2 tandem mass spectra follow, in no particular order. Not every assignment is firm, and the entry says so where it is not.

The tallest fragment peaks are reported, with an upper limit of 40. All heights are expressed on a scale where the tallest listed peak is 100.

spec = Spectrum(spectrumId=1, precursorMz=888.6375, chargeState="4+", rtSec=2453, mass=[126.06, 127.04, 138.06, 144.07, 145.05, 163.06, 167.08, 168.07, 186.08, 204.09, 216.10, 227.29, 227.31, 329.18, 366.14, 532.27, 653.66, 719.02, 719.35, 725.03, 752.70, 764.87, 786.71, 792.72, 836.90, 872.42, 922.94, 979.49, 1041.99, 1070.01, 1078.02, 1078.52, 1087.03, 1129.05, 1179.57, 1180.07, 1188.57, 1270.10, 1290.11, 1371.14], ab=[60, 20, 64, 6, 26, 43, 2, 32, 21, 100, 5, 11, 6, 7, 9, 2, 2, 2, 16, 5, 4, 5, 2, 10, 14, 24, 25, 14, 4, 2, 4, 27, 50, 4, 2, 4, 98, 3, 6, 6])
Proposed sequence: TN[+1378.4757]LTASGPRPNPQGSYHYGR
Posterior probability: 0.90
Could also be: none found
Observed mass: 3550.521 Da
Ions assigned:
ox HexNAc fragment 138.06
ox HexNAc fragment 144.07
ox HexNAc-2H2O 168.07
ox HexNAc-H2O 186.08
ox HexNAc 204.09
b2 216.10
b3 329.18
ox HexHexNAc 366.14
y4 532.27
Y0³⁺ 725.03
y13²⁺ 764.87
Y1³⁺ 792.72
y15²⁺ 836.90
y16²⁺ 872.42
y17²⁺ 922.94
y18²⁺ 979.49
Y0²⁺ 1087.03
Y1²⁺ 1188.57
Y2²⁺ 1290.11
Y3²⁺ 1371.14

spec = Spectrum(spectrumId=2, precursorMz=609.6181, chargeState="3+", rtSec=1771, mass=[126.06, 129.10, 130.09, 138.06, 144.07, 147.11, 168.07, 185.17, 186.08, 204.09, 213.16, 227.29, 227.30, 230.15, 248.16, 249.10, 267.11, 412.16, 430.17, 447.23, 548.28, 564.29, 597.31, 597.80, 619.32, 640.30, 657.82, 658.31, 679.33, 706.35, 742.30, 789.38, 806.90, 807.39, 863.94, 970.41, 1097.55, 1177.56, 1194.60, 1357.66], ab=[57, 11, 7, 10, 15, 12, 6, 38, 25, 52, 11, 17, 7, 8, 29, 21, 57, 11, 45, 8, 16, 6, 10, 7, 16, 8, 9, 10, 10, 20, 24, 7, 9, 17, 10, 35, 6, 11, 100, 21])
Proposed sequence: not identified
Observed mass: 1825.832 Da

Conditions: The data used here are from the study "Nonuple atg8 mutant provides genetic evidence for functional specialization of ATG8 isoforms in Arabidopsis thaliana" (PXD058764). The specimen is from Arabidopsis thaliana. Sample details: strain: Col-0; material: seedlings, 7-day-old; extract: streptavidin pull-down of biotinylated proteins, on-bead trypsin digest. Protein cleavage by trypsin. MS2 spectra: HCD, acquired on Orbitrap Exploris 480.